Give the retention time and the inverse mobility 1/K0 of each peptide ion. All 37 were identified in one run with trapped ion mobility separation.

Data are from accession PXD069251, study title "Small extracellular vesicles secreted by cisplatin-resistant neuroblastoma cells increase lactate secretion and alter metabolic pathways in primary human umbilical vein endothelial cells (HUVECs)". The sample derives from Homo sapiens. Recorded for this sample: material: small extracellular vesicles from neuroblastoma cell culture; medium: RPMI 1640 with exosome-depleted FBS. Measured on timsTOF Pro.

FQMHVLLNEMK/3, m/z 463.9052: 32.9 min, 1/K0 0.812
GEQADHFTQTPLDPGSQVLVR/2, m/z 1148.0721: 32.3 min, 1/K0 1.234
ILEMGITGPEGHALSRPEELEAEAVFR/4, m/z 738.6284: 42.0 min, 1/K0 0.976
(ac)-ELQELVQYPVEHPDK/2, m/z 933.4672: 37.4 min, 1/K0 1.140
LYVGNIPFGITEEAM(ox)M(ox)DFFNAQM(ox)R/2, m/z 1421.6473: 56.6 min, 1/K0 1.384
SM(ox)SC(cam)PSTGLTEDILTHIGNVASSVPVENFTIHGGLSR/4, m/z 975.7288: 54.4 min, 1/K0 1.157
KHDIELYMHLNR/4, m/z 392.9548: 20.2 min, 1/K0 0.751
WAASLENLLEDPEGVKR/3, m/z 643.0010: 42.7 min, 1/K0 0.876
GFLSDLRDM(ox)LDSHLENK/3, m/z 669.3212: 41.1 min, 1/K0 0.929
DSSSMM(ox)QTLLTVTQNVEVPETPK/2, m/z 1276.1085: 47.2 min, 1/K0 1.300
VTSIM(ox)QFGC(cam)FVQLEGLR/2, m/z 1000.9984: 49.3 min, 1/K0 1.174
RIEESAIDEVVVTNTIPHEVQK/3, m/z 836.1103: 32.7 min, 1/K0 1.087
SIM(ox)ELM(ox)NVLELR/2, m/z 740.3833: 43.2 min, 1/K0 1.030
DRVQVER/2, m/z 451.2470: 9.0 min, 1/K0 0.792
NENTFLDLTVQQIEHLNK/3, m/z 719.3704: 48.8 min, 1/K0 0.973
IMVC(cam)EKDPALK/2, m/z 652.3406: 18.0 min, 1/K0 0.958
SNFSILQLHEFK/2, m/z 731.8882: 36.4 min, 1/K0 1.054
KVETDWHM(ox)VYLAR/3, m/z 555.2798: 23.0 min, 1/K0 0.837
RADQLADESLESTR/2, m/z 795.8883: 17.3 min, 1/K0 1.026
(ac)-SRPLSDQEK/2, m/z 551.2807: 10.3 min, 1/K0 0.876
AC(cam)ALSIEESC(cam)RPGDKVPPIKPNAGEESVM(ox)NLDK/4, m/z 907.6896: 28.4 min, 1/K0 0.953
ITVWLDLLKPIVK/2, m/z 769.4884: 53.2 min, 1/K0 1.075
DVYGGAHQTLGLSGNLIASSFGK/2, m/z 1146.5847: 42.6 min, 1/K0 1.267
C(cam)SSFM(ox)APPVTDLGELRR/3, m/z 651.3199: 33.4 min, 1/K0 0.902
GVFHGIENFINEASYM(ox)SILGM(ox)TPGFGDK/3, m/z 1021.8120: 53.7 min, 1/K0 1.026
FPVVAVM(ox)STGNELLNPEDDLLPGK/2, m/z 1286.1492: 50.3 min, 1/K0 1.320
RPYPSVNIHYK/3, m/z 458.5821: 16.6 min, 1/K0 0.786
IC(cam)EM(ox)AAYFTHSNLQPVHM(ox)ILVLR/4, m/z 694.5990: 38.4 min, 1/K0 0.939
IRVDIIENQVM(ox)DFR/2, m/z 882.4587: 36.9 min, 1/K0 1.122
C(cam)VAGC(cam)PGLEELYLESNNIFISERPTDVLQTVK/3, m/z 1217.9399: 54.8 min, 1/K0 1.188
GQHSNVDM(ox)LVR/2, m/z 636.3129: 12.1 min, 1/K0 0.914
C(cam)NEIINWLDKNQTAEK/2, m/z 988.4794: 34.1 min, 1/K0 1.166
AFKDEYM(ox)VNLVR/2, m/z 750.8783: 25.9 min, 1/K0 1.027
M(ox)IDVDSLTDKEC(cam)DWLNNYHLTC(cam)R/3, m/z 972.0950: 41.3 min, 1/K0 1.062
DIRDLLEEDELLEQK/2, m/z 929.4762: 45.9 min, 1/K0 1.133
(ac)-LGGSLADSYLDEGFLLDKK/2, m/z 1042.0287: 48.5 min, 1/K0 1.315
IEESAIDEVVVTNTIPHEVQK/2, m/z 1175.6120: 36.3 min, 1/K0 1.345